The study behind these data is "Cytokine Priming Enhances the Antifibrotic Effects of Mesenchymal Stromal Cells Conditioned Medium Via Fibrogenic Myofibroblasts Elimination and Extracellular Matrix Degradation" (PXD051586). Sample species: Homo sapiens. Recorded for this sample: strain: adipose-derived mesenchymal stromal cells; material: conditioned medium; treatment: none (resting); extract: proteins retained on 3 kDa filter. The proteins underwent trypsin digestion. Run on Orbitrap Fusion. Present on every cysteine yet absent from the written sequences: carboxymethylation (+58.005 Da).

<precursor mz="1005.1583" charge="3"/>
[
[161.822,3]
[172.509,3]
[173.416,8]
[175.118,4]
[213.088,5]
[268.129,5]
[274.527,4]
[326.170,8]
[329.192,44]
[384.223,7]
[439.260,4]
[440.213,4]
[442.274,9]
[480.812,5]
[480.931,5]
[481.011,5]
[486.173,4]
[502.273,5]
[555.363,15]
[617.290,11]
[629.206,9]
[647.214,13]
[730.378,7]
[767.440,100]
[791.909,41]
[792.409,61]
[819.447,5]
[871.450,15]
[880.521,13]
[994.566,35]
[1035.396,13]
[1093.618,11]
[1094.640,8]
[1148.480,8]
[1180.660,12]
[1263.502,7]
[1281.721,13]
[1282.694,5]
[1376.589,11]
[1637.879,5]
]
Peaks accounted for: y1+ +R (175.12), y3+ +PG (329.19), y4+ +L (442.27), y5+ +L (555.36), y7+ +PD (767.44), y7++ (384.22), y8+ +I (880.52), y9+ +N (994.57), y10+ +V (1093.62), y11+ +S (1180.66), y12+ +T (1281.72), y16+ (1637.88), y16++ (819.45), b6+ (647.21), b9+ +PQY (1035.40), b10+ +L (1148.48), b11+ +D (1263.50), b12+ +L (1376.59), b6-H2O+ (629.21), int PD (213.09), int DLP (326.17), int NIPD (440.21), int PQYLD (617.29), int PQYLDL (730.38)
Possible sequences:
#1 SEEGDEPQYLDLPSTATSVNIPDLLPGR | 0.99
Mods: none
Calculated monoisotopic mass: 3012.4564 Da
Intensity explained: 67%
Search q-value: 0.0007
Precursor neutral mass: 3012.453 Da
Stretches of unproven order: S1-E6, P7-Y9, P13-A16, P22-D23, P26-G27